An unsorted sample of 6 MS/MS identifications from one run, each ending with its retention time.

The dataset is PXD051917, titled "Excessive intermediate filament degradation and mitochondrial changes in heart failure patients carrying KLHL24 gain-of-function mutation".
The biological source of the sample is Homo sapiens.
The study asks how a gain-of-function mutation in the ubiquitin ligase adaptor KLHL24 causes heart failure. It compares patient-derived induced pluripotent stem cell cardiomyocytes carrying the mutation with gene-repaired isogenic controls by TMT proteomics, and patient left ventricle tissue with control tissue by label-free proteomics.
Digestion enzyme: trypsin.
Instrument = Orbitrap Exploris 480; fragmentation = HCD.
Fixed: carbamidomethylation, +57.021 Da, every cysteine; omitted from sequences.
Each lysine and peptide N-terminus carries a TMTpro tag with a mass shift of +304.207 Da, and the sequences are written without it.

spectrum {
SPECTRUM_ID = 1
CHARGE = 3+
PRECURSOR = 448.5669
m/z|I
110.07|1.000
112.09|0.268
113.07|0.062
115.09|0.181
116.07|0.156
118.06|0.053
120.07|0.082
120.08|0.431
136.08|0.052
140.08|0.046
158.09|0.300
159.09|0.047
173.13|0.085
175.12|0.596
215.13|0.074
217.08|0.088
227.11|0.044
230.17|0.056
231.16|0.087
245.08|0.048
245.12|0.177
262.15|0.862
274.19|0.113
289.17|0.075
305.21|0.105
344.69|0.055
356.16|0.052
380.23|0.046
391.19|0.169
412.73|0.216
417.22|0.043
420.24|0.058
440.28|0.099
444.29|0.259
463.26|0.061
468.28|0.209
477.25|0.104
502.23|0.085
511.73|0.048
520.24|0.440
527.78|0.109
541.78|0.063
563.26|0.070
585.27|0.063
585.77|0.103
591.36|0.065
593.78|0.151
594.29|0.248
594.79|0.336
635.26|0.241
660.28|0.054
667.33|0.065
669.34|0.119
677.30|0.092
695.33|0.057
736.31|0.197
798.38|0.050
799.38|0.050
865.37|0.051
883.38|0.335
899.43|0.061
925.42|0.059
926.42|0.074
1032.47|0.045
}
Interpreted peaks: y(1) at 175.12, y(2) at 262.15, y(3) at 391.19, y(4) at 520.24, y(5) at 635.26, y(6) at 736.31, y(7) at 883.38, b(1)^2+ at 231.16, b(4)^2+ at 412.73, b(5)^2+ at 477.25, b(6)^2+ at 541.78, y(1)-NH3 at 158.09, y(2)-NH3 at 245.12, y(4)-H2O at 502.23, y(7)-H2O at 865.37, b(2)-NH3 at 591.36, int. TD at 217.08, int. DE at 245.08, imm(R-NH3) at 112.09, imm(F) at 120.08, intact tag at 305.21
Potential peptides: {"RFTDEESR": "99%"}
RT (min): 46.3

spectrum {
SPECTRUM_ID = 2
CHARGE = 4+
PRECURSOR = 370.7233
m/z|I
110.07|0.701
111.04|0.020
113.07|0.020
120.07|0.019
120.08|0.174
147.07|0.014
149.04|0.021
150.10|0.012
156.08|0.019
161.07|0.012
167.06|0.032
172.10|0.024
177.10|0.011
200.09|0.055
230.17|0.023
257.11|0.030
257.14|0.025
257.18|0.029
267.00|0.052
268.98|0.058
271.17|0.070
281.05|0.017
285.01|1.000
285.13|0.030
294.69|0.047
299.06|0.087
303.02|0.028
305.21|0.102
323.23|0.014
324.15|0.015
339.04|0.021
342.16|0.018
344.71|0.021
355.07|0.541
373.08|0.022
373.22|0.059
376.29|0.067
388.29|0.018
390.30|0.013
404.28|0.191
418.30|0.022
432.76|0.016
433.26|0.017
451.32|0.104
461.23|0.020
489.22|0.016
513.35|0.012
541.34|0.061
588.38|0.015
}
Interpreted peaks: y(1) at 451.32, y(2) at 588.38, y(2)^2+ at 294.69, b(1) at 404.28, b(2) at 541.34, b(2)^2+ at 271.17, b(3)^2+ at 344.71, b(4)^2+ at 373.22, a(1) at 376.29, a(2) at 513.35, int. HFG at 342.16, int. HFGF at 489.22, imm(H) at 110.07, imm(F) at 120.08, intact tag at 305.21
Potential peptides: {"VHFGFHK": "99%"}
RT (min): 78.3

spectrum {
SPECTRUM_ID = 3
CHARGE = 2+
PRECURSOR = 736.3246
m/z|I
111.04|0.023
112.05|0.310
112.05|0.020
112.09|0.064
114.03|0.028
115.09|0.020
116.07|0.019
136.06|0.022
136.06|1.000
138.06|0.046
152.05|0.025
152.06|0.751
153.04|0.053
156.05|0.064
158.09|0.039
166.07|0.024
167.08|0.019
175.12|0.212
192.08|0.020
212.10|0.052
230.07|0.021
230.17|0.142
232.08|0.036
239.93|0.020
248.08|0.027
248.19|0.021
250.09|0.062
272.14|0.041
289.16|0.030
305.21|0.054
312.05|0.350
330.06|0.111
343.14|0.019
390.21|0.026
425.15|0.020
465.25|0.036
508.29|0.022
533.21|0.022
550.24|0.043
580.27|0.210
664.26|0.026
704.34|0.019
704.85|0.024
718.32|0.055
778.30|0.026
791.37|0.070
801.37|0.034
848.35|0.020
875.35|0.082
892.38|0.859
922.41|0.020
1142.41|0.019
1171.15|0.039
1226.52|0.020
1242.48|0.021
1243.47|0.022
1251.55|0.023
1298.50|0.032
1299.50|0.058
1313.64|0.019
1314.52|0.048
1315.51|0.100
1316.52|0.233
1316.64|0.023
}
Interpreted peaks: y(1) at 175.12, y(2) at 289.16, y(3) at 390.21, y(4) at 550.24, y(7) at 892.38, b(1) at 465.25, b(2) at 580.27, b(4) at 791.37, b(5) at 922.41, y(1)-NH3 at 158.09, y(2)-NH3 at 272.14, y(4)-NH3 at 533.21, y(5)-NH3 at 664.26, y(6)-NH3 at 778.30, y(7)-NH3 at 875.35, int. PNM at 343.14, imm(R-NH3) at 112.09, intact tag at 305.21
Potential peptides: {"CDPNMCTNR": "99%"}
RT (min): 48.1

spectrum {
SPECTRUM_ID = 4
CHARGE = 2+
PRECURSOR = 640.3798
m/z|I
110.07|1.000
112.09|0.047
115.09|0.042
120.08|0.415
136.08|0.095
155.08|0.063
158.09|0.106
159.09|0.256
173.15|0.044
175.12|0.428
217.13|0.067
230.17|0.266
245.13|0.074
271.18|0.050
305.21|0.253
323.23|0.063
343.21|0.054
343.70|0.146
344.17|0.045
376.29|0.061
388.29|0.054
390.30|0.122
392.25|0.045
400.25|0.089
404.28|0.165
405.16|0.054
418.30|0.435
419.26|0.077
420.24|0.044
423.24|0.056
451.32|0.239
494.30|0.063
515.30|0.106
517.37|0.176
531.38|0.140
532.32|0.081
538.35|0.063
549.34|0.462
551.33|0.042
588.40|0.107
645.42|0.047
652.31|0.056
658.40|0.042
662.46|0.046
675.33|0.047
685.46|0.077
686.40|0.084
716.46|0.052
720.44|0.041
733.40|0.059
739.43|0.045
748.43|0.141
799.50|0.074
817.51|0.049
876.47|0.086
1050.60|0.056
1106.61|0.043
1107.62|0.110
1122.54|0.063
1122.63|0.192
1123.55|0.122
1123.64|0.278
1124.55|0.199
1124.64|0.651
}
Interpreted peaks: y(1) at 175.12, y(4) at 532.32, y(7) at 876.47, b(1) at 404.28, b(2) at 517.37, b(3) at 588.40, b(4) at 748.43, y(1)-NH3 at 158.09, y(2)-NH3 at 271.18, y(4)-NH3 at 515.30, y(5)-NH3 at 675.33, a(1) at 376.29, a(4) at 720.44, int. CPF at 405.16, imm(R-NH3) at 112.09, imm(F) at 120.08, intact tag at 305.21
Potential peptides: {"VLACPFLR": "99%"}
RT (min): 102.5

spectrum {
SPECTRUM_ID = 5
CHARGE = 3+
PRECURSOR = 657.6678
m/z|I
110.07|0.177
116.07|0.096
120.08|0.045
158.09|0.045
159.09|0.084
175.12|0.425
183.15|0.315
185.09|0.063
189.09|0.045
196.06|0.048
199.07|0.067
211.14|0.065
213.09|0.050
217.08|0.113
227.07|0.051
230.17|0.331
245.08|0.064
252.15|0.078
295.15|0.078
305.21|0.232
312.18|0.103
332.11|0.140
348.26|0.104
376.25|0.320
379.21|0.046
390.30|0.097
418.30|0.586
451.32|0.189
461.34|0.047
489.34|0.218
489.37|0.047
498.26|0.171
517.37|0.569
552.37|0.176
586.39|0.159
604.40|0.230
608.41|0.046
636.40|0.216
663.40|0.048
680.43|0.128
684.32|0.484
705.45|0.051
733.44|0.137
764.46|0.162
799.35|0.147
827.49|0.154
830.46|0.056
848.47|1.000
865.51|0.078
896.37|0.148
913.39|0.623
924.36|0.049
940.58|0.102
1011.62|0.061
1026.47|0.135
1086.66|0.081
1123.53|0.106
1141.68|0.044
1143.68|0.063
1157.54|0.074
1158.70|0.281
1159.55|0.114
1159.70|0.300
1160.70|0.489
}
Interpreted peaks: y(1) at 175.12, y(2) at 312.18, y(3) at 498.26, y(5) at 684.32, y(6) at 799.35, y(7) at 913.39, y(8) at 1026.47, y(9) at 1123.53, b(1) at 418.30, b(2) at 517.37, b(3) at 604.40, b(4) at 733.44, b(5) at 848.47, y(1)-NH3 at 158.09, y(2)-NH3 at 295.15, y(7)-NH3 at 896.37, b(3)-H2O at 586.39, b(5)-H2O at 830.46, a(1) at 390.30, a(2) at 489.37, a(4) at 705.45, int. PI-CO at 183.15, int. DP-CO at 185.09, int. SE-CO at 189.09, int. SE-H2O at 199.07, int. PI at 211.14, int. DP at 213.09, int. SE at 217.08, int. ED-H2O at 227.07, int. ED at 245.08, int. SED at 332.11, imm(H) at 110.07, imm(W) at 159.09, intact tag at 305.21
Potential peptides: {"LVSEDPINDGEWHR": "99%"}
RT (min): 87.6

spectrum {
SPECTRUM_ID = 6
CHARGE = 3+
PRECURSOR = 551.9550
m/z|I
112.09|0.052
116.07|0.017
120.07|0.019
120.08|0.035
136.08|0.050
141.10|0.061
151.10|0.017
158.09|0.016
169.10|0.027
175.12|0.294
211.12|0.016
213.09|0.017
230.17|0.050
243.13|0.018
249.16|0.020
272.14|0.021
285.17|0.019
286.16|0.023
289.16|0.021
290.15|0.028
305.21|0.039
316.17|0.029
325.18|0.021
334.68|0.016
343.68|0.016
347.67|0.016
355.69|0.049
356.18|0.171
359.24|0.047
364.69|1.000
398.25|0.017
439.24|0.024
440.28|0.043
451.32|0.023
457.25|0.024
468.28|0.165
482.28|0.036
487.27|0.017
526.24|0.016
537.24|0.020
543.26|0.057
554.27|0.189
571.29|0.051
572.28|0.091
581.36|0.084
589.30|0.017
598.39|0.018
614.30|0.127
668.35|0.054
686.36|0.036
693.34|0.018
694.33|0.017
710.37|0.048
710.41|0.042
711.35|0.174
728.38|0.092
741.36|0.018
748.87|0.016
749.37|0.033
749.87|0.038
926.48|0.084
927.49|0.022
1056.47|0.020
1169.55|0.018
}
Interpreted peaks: y(1) at 175.12, y(2) at 290.15, y(5)^2+ at 316.17, y(6) at 728.38, y(6)^2+ at 364.69, b(1) at 468.28, b(2) at 581.36, b(3) at 710.41, b(5) at 926.48, y(1)-NH3 at 158.09, y(2)-H2O at 272.14, y(4)-NH3 at 543.26, y(5)-NH3 at 614.30, y(6)-H2O at 710.37, y(6)-NH3 at 711.35, y(6)-H2O^2+ at 355.69, y(6)-NH3^2+ at 356.18, y(9)-NH3 at 1056.47, y(10)-NH3 at 1169.55, a(1) at 440.28, int. PA-CO at 141.10, int. PA at 169.10, int. DP at 213.09, int. IE at 243.13, int. PANR at 439.24, int. PANRD at 554.27, imm(R-NH3) at 112.09, imm(Y) at 136.08, intact tag at 305.21
Potential peptides: {"YIETDPANRDR": "99%"}
RT (min): 58.8